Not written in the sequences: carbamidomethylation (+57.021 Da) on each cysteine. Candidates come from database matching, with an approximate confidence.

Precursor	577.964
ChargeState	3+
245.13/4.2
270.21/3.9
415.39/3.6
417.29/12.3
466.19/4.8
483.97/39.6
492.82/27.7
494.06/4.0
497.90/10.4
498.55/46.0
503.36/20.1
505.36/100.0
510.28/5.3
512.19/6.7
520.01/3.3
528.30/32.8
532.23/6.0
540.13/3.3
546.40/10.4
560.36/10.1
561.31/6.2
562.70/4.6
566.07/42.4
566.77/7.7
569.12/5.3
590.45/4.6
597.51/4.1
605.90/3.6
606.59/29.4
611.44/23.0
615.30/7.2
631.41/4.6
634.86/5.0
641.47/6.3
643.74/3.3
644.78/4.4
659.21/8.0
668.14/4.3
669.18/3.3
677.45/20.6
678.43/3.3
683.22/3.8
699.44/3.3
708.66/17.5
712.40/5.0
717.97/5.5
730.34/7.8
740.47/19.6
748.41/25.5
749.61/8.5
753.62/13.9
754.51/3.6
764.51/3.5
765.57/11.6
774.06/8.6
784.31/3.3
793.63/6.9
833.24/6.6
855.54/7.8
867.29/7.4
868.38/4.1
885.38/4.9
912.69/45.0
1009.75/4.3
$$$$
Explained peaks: {"503.36": "y5", "590.45": "y6", "677.45": "y7", "748.41": "y8", "774.06": "y15^2", "885.38": "b8", "492.82": "b9^2", "528.30": "b10^2", "483.97": "b9-H2O^2", "606.59": "b12-H2O^2", "708.66": "b14^2 or y14-H2O^2", "678.43": "y7 13C"}
Assignment: NALQELDTVASSGEVAK
Confidence: secure
PTMs: none
Chemical formula: C72H122N20O29
Calculated monoisotopic mass: 1730.8687 Da
Backbone bonds with an ion: 6 of 16
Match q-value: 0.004
Protein: HECT-type E3 ubiquitin transferase (OsJ_35924, B9GCX0)
Organism: Oryza sativa
Neutral mass: 1730.870 Da
Residues whose order the peaks leave open: N1-A2, L3-T8, G13-K17

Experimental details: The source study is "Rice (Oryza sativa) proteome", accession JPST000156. This one is from Oryza sativa. Sample details: material: undifferentiated cultured cells; extract: tryptic digest. Peptides were produced with trypsin as the protease. Instrument used: LTQ Orbitrap. Expect fragment mass errors of up to 0.5 m/z.